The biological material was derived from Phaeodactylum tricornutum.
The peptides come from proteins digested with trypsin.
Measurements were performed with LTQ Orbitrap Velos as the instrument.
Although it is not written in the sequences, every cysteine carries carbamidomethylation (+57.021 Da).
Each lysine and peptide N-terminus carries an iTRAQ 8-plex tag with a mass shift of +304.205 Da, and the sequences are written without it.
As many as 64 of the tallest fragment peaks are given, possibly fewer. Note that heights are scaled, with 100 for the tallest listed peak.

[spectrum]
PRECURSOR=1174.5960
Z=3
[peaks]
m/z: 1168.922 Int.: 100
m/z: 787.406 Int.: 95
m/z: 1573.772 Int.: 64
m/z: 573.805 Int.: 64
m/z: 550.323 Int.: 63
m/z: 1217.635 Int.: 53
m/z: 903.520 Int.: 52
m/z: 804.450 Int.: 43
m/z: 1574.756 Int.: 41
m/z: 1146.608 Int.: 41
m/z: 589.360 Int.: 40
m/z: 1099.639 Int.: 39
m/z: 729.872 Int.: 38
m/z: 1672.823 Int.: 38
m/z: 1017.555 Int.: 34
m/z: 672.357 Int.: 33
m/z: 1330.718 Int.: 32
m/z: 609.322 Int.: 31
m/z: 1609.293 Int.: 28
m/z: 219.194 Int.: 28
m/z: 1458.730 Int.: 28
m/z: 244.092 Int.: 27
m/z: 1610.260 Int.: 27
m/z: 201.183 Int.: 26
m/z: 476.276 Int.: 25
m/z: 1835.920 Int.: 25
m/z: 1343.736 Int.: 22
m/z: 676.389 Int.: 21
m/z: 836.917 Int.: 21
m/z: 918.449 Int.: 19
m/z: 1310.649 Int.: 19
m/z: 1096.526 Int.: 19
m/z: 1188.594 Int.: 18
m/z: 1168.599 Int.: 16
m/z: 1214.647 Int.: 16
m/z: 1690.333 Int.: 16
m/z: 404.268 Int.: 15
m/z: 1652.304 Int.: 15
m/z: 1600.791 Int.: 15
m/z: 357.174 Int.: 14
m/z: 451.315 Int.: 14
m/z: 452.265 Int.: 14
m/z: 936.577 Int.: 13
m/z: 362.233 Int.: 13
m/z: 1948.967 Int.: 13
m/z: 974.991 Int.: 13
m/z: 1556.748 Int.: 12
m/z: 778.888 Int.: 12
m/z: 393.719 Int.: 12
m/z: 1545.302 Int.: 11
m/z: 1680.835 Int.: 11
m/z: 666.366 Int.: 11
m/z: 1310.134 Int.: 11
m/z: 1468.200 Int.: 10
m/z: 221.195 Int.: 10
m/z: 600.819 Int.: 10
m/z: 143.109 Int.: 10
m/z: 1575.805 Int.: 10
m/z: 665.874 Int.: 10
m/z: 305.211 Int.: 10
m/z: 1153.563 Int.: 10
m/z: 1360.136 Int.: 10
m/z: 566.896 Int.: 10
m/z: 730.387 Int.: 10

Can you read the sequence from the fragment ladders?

Converting the precursor at m/z 1174.5960 (3+) to neutral mass gives 3520.766 Da.

The y ions, taken from the C-terminus, build up from water plus a proton (19.018):
y1 451.315: +432.297 = K(+304.21)
y? 936.577: +485.262 = a gap, left open
y? 1099.639: +163.062 = Y
y? 1214.647: +115.008 = D
y? 1458.730: +244.083 = a gap that fits D + E, or M(+15.99) + P (order open)
y? 1573.772: +115.042 = D
y? 1672.823: +99.051 = V
y? 1948.967: +276.144 = a gap that fits L/I + Y (order open)
Subtract the last y ion from the whole peptide (MH+): 1572.81 = a gap, left open

b ladder, starting at 1.007 for a proton, read from the N-terminus:
b1 362.233: +361.226 = G with the terminal +304.21
b2 476.276: +114.043 = N
b3 589.360: +113.084 = L/I
b4 676.389: +87.029 = S
b5 804.450: +128.061 = Q
b6 903.520: +99.070 = V
b7 1017.555: +114.035 = N
b8 1146.608: +129.053 = E
b9 1217.635: +71.027 = A
b10 1330.718: +113.083 = L/I

Across the two ladders, b 1330.718 to the complement of y 1948.967: 243.10 = a gap that fits D + Q, or E + N, or G + W (order open)

Combined: GNLSQVNEAL<gap 243.10><gap 276.144>VD<gap 244.083>DY<gap 485.262>K. These steps give only the mass of each gap. I and L are not distinguished.

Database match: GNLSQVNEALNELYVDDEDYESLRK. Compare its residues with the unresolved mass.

NE weighs 243.086, for the gap of 243.10.
LY weighs 276.147, for the gap of 276.144.
DE weighs 244.070, for the gap of 244.083.
ESLR weighs 485.260, for the gap of 485.262.
Total: 3520.778 Da calculated, 3520.766 Da from the precursor.

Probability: 0.99
Peak annotations:
451.315 y1
404.268 y4^2
936.577 y5
1099.639 y6
550.323 y6^2
1214.647 y7
672.357 y8^2
1458.730 y9
729.872 y9^2
1573.772 y10
1672.823 y11
836.917 y11^2
1835.920 y12
918.449 y12^2
1948.967 y13
974.991 y13^2
1096.526 y15^2
1188.594 y17^2
1310.134 y19^2
362.233 b1
476.276 b2
589.360 b3
676.389 b4
804.450 b5
903.520 b6
1017.555 b7
1146.608 b8
1217.635 b9
1330.718 b10
1556.748 y10-NH3
1168.599 precursor-H2O^3
1168.922 precursor-NH3^3
244.092 NE internal
357.174 LNE internal
305.211 tag ion